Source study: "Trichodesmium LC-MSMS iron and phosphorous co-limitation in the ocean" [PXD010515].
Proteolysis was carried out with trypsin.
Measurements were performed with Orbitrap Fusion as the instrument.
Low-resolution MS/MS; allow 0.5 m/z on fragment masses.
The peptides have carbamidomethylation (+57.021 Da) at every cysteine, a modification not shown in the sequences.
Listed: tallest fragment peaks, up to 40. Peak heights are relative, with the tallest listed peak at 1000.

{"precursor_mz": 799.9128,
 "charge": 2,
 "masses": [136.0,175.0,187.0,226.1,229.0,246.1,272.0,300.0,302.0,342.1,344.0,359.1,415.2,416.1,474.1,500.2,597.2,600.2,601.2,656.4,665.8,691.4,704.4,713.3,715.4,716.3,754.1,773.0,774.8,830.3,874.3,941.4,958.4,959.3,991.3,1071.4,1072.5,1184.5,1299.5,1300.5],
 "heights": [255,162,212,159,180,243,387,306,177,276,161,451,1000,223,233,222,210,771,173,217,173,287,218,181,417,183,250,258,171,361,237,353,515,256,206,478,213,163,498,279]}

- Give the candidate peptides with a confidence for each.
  {"LWDLIQDDLQPSR": "99%"}

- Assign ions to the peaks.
  b3 (415.2), y5 (600.2), y8 (958.4), y11 (1299.5), y9 (1071.4), y3 (359.1), y6 (715.4), a2 (272.0), y7 (830.3), y8-NH3 (941.4), b2 (300.0), y11 isotope (1300.5), y3-NH3 (342.1), y8 isotope (959.3), b3 isotope (416.1), a4 (500.2), y9 isotope (1072.5), y6 isotope (716.3), y5 isotope (601.2), y10 (1184.5), y1 (175.0)